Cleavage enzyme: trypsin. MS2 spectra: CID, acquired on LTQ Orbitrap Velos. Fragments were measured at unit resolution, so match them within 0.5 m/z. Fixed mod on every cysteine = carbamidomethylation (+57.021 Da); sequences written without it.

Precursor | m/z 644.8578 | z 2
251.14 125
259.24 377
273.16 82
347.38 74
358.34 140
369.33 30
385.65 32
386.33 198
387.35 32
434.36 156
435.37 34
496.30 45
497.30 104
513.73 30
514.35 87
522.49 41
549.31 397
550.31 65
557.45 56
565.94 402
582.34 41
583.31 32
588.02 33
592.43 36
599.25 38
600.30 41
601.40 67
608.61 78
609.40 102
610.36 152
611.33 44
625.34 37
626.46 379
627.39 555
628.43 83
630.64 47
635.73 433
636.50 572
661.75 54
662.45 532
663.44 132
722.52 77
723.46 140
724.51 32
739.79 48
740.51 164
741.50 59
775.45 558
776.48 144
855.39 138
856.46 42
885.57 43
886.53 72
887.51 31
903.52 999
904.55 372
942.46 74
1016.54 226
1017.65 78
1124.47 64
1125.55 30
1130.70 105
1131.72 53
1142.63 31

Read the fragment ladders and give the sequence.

Taking the precursor at m/z 644.8578 with its charge of 2+, we get a neutral mass of 1287.701 Da.

y series read C-terminus first; origin at water plus a proton (19.018):
y? 347.38: +328.36 = an open gap
y? 434.36: +86.98 = S
y? 549.31: +114.95 = D
y? 662.45: +113.14 = L/I
y? 775.45: +113.00 = L/I
y? 903.52: +128.07 = K/Q
y? 1016.54: +113.02 = L/I
y? 1130.70: +114.16 = N
Remaining mass between the last y ion and MH+: 158.01 = perhaps A + S, or G + T (order unknown)

b-ion ladder, read starting at the N-terminus, from a single proton (1.007):
b? 273.16: +272.15 = an open gap
b? 386.33: +113.17 = L/I
b? 514.35: +128.02 = K/Q
b? 627.39: +113.04 = L/I
b? 740.51: +113.12 = L/I
b? 855.39: +114.88 = D
b? 942.46: +87.07 = S
b? 1142.63: +200.17 = perhaps A + E, or L/I + S, or T + V (order unknown)
The last b ion falls 128.07 short of MH+ minus water, which corresponds to K/Q

What the steps support is [158.01]NL(K/Q)LLDS[200.17](K/Q); they leave the rest open. Leu and Ile weigh the same, so both are written L.

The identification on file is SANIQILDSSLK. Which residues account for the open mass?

158.01 = SA (calculated 158.069)
200.17 = SL (calculated 200.116)
Total: 1287.703 Da calculated, 1287.701 Da from the precursor.

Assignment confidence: high
Identified fragments: b3 at 273.16, y3 at 347.38, a4 at 358.34, b4-NH3 at 369.33, b4 at 386.33, b4 iso1 at 387.35, y4 at 434.36, y4 iso1 at 435.37, b5-H2O at 496.30, b5-NH3 at 497.30, b5 at 514.35, y5 at 549.31, y5 iso1 at 550.31, y10²⁺ at 565.94, y11²⁺ at 601.40, b6-H2O at 609.40, b6-NH3 at 610.36, b6-NH3 iso1 at 611.33, b6 at 627.39, b6 iso1 at 628.43, precursor-H2O²⁺ at 635.73, y6 at 662.45, y6 iso1 at 663.44, b7-H2O at 722.52, b7-NH3 at 723.46, b7-NH3 iso1 at 724.51, b7 at 740.51, b7 iso1 at 741.50, y7 at 775.45, y7 iso1 at 776.48, b8 at 855.39, b8 iso1 at 856.46, y8-H2O at 885.57, y8-NH3 at 886.53, y8-NH3 iso1 at 887.51, y8 at 903.52, y8 iso1 at 904.55, b9 at 942.46, y9 at 1016.54, y9 iso1 at 1017.65, y10 at 1130.70, y10 iso1 at 1131.72, b11 at 1142.63